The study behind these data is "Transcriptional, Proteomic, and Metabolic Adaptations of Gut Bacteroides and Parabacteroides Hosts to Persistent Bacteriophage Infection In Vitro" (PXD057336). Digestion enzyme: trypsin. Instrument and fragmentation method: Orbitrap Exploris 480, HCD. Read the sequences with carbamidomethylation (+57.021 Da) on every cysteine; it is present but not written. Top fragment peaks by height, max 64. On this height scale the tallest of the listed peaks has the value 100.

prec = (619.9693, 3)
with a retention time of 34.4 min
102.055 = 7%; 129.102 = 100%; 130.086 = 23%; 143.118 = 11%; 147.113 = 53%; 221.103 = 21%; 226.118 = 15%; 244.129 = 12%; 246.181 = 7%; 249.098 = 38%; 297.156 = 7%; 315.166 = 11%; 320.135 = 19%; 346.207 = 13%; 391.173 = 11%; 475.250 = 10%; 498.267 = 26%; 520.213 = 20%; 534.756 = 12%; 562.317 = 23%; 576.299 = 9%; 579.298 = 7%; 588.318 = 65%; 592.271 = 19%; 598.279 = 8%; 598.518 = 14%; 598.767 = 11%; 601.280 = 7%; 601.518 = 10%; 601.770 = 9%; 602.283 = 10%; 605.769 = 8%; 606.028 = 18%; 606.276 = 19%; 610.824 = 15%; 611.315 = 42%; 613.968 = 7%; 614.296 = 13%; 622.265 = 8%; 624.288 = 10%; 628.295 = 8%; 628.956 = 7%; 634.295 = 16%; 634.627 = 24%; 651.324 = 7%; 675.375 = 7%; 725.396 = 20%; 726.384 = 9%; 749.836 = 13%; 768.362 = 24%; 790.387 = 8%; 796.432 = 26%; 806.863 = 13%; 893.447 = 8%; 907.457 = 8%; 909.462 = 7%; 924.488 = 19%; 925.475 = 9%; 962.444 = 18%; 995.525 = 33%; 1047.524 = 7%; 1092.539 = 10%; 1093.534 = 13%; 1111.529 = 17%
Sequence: AVTRGD[Dehydrated]GEKGDDVTDNVK - doubtful; else AVTRGDGE[Dehydrated]KGDDVTDNVK - doubtful; else AVT[Dehydrated]RGDGEKGDDVTDNVK - doubtful
Precursor neutral mass: 1856.886 Da
Assigned peaks for the leading candidate:
- 102.055: Imm-E
- 129.102: y1-18
- 130.086: y1-17
- 143.118: a2
- 147.113: y1
- 246.181: y2
- 297.156: internal GEK-18
- 315.166: internal GEK
- 475.250: y4
- 534.756: b11(2+)
- 576.299: y5
- 592.271: b12(2+)
- 613.968: p-18(3+)
- 614.296: p-17(3+)
- 749.836: b15(2+)
- 768.362: b8
- 790.387: y7
- 806.863: b16(2+)
- 962.444: y9